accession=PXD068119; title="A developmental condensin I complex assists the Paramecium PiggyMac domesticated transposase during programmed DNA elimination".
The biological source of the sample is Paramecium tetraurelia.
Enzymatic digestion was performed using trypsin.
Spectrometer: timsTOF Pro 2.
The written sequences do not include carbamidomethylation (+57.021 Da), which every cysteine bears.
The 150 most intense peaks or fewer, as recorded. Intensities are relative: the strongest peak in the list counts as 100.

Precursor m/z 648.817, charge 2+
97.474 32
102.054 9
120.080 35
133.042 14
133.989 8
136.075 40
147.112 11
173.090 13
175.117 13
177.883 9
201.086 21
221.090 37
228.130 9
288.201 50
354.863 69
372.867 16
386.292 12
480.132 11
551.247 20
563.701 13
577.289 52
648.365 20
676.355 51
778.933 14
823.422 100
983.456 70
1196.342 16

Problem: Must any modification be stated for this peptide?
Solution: No modification to report.

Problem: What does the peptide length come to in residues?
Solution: 11 residues in total.

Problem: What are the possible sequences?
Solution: EALCFVSSDIR
Est. probability: 0.99

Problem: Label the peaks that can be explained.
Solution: 102.05 a_1, 120.08 Imm-F, 133.04 Imm-C(cam), 173.09 a_2, 175.12 y_1, 201.09 b_2, 288.20 y_2, 577.29 y_5, 676.36 y_6, 823.42 y_7, 983.46 y_8

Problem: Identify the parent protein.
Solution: Actin, cytoplasmic (arp2-2, Q3M0W7), residues 212 to 222; the same sequence is also encoded elsewhere (other genes: 2).

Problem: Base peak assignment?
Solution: m/z: 823.422 | Ion: y_7 | Description: the last 7 residues (FVSSDIR), charge 1+

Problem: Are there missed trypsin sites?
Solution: Missed sites: 0.